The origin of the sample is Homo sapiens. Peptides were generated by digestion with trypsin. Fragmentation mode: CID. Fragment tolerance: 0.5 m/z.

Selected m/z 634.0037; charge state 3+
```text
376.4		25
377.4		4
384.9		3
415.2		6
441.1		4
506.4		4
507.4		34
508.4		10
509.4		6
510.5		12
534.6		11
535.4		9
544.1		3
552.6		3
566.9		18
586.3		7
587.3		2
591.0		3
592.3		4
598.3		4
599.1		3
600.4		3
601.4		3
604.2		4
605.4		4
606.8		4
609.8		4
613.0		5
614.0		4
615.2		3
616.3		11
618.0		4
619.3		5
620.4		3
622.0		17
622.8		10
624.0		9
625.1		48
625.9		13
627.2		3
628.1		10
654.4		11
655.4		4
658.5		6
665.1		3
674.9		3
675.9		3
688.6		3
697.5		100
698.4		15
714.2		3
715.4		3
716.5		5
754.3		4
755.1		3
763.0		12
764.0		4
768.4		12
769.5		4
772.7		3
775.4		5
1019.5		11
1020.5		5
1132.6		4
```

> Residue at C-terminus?
Residue: lysine (K).

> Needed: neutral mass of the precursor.
1898.989 Da, i.e. (m/z − 1.00728) × 3.

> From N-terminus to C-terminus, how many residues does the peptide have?
12 residues long.

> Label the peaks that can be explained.
376.4 → y1
507.4 → y2
654.4 → y3
768.4 → y4
775.4 → b5
1019.5 → b7
510.5 → b7(2+)
1132.6 → b8
566.9 → b8(2+)
697.5 → b10(2+)
763.0 → b11(2+)
377.4 → y1 M+1
508.4 → y2 M+1
655.4 → y3 M+1
769.5 → y4 M+1
1020.5 → b7 M+1

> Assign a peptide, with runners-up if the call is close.
1) [+229.1629]-VDALM[+15.9949]DEINFMK[+229.1629] (99%)

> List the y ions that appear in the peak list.
y1, y2, y3 and y4.